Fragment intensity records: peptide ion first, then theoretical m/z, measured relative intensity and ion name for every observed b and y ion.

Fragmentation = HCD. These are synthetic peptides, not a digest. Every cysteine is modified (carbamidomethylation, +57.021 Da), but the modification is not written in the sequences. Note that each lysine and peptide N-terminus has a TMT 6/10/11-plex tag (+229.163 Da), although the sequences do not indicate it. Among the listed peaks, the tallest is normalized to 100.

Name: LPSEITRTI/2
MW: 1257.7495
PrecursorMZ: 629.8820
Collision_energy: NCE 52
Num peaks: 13
132.102 9 y1
233.150 17 y2
343.254 100 b1
389.251 13 y3
440.307 5 b2
490.298 16 y4
527.339 18 b3
603.382 8 y5
656.382 41 b4
732.425 2 y6
769.466 4 b5
819.457 3 y7
916.510 8 y8

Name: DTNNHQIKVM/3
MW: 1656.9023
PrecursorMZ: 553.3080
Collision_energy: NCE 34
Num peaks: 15
150.058 3 y1
249.127 6 y2
345.197 38 b1
406.198 54 b5++
446.245 13 b2
470.228 63 b6++
492.797 7 y6++
526.770 7 b7++
549.818 2 y7++
560.288 34 b3
606.385 57 y3
674.331 100 b4
719.469 49 y4
811.390 16 b5
847.527 24 y5

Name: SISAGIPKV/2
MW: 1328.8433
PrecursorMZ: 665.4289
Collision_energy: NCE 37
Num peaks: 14
317.202 30 b1
430.286 18 b2
475.344 3 y2
517.318 14 b3
572.397 100 y3
588.355 12 b4
606.889 16 b8++
645.377 45 b5
685.481 5 y4
742.502 9 y5
758.461 39 b6
813.540 5 y6
900.572 11 y7
1013.656 3 y8

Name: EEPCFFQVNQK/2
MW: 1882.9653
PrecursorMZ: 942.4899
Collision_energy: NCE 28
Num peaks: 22
359.213 31 b1
376.276 27 y1
488.255 100 b2
504.334 14 y2
585.308 3 b3
618.377 32 y3
698.866 12 y9++
717.446 15 y4
745.339 8 b4
763.387 3 y10++
845.504 14 y5
892.407 11 b5
992.573 13 y6
1039.476 9 b6
1139.641 6 y7
1167.534 11 b7
1266.603 7 b8
1299.672 2 y8
1380.646 3 b9
1396.724 28 y9
1508.704 3 b10
1525.767 4 y10

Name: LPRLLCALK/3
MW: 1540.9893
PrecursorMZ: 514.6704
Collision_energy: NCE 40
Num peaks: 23
245.184 2 y2++
298.708 43 b3++
343.254 96 b1
355.250 4 b4++
360.717 4 y4++
376.276 100 y1
411.792 8 b5++
440.307 2 b2
489.360 77 y2
491.807 17 b6++
527.326 19 b7++
551.852 2 y7++
560.397 68 y3
583.868 11 b8++
596.408 4 b3
600.378 58 y8++
720.428 77 y4
822.576 4 b5
833.512 25 y5
946.596 17 y6
982.607 6 b6
1053.644 9 b7
1166.728 9 b8

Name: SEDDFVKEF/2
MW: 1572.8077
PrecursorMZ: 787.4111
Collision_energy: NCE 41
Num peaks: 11
317.202 25 b1
446.245 14 b2
561.272 35 b3
640.350 23 b7++
652.387 32 y3
676.299 100 b4
751.455 15 y4
823.367 45 b5
898.524 13 y5
922.436 29 b6
1013.551 8 y6

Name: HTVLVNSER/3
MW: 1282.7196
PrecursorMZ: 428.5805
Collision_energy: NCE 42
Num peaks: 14
175.119 62 y1
184.118 33 b1++
234.642 29 b2++
284.176 4 b3++
304.162 6 y2
367.229 100 b1
391.194 18 y3
468.277 86 b2
505.237 59 y4
567.345 35 b3
604.305 44 y5
680.429 8 b4
717.389 30 y6
816.457 2 y7

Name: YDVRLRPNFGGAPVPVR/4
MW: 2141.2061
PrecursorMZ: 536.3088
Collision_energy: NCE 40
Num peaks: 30
175.119 37 y1
186.124 2 y3++
274.187 2 y2
284.184 4 y5++
371.240 34 y3
382.219 2 b4++
393.234 12 b1
470.309 8 y4
502.279 2 b11+++
508.260 100 b2
512.635 2 y14+++
525.958 6 b12+++
545.658 80 y15+++
558.309 3 b13+++
567.361 34 y5
591.332 2 b14+++
607.329 1 b3
633.857 4 y12++
638.398 3 y6
690.399 8 y13++
695.420 7 y7
724.404 1 b10++
752.441 12 y8
752.915 5 b11++
788.433 8 b12++
836.960 1 b13++
886.494 2 b14++
899.510 3 y9
1013.553 1 y10
1110.605 3 y11